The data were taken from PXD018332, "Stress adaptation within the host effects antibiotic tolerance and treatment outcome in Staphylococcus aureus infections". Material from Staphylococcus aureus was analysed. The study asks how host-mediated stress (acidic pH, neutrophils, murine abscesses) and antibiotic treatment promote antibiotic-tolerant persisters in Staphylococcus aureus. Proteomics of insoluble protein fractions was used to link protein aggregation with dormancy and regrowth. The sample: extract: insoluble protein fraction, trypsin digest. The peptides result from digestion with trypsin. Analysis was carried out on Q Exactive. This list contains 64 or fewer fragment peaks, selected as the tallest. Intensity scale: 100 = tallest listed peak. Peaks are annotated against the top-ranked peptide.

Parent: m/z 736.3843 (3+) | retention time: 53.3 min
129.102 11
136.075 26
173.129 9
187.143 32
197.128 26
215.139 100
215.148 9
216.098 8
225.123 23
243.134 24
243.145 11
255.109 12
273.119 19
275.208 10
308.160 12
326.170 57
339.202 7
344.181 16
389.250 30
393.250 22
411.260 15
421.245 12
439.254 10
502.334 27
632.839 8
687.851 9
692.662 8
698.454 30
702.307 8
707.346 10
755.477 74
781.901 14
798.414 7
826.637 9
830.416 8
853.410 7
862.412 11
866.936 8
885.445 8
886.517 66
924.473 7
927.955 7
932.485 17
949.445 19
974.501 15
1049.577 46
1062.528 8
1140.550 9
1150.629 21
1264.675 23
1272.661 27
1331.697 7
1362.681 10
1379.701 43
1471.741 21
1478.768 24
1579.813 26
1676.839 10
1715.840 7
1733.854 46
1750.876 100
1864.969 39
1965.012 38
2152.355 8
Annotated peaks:
- 275.208: y2
- 389.250: y3
- 502.334: y4
- 698.454: y6
- 755.477: y7
- 886.517: y8
- 1049.577: y9
- 1150.629: y10
- 1264.675: y11
- 632.839: y11++
- 1379.701: y12
- 1478.768: y13
- 1579.813: y14
- 1750.876: y16
- 932.485: y17++
- 1965.012: y18
- 243.134: b2
- 344.181: b3
- 129.102: y1-H2O
- 1362.681: y12-NH3
- 781.901: y14-NH3++
- 1676.839: y15-NH3
- 1733.854: y16-NH3
- 866.936: y16-H2O++
- 974.501: y18-NH3++
- 225.123: b2-H2O
- 326.170: b3-H2O
- 439.254: b4-H2O
- 1140.550: b11-H2O
- 215.139: a2
- 197.128: int(PV)
- 215.148: int(NK-CO)
- 216.098: int(NT)
- 243.145: int(NK)
- 255.109: int(GNT-H2O)
- 273.119: int(GNT)
- 136.075: Y immonium
Sequence: ELTLGNTVDNTYMGPVINKK
Probability: 0.99
PTMs: none
Monoisotopic mass: 2206.1304 Da
Bonds covered: 15 of 19
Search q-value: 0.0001
Neutral mass: 2206.131 Da
Residues whose order the peaks leave open: E1-L2, G5-N6, P15-V16